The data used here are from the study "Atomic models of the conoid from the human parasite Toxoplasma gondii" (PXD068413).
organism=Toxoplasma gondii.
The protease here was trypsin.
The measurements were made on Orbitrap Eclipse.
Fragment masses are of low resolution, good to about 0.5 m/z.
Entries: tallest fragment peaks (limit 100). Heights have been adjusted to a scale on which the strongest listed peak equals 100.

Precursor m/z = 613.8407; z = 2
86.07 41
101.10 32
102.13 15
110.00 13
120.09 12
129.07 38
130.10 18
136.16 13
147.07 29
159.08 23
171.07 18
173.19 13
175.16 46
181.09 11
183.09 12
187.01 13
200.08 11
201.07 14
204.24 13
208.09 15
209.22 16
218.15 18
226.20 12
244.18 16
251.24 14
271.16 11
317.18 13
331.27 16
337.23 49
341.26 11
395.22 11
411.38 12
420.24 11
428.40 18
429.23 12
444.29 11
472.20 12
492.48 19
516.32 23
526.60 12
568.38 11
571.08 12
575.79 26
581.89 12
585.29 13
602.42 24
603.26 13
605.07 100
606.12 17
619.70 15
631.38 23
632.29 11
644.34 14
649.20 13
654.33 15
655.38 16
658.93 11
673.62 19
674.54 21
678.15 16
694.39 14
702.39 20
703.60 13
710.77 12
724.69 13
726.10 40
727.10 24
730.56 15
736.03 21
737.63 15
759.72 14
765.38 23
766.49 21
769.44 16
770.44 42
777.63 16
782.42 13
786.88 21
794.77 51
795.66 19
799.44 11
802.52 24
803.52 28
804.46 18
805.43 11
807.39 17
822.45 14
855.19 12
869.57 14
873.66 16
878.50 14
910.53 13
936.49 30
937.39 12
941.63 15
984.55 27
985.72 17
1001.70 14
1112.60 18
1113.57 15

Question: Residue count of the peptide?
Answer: Peptide length = 12 residues.

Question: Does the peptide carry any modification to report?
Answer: No, none to report.

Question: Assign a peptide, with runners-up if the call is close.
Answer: QPQAEASALLAK (0.98)

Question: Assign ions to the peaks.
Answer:
imm(L/I)	86.07
a1	101.10
y1-H2O	129.07
y1	147.07
b2-H2O	208.09
b2-NH3	209.22
y2	218.15
b2	226.20
y3	331.27
y7^2+ or b3-NH3	337.23
y4	444.29
y6	602.42
y6 iso1	603.26
parent-H2O^2+	605.07
y7	673.62
b7-H2O	694.39
b8-H2O	765.38
y8	802.52
y9	873.66
b9-H2O	878.50
y10	1001.70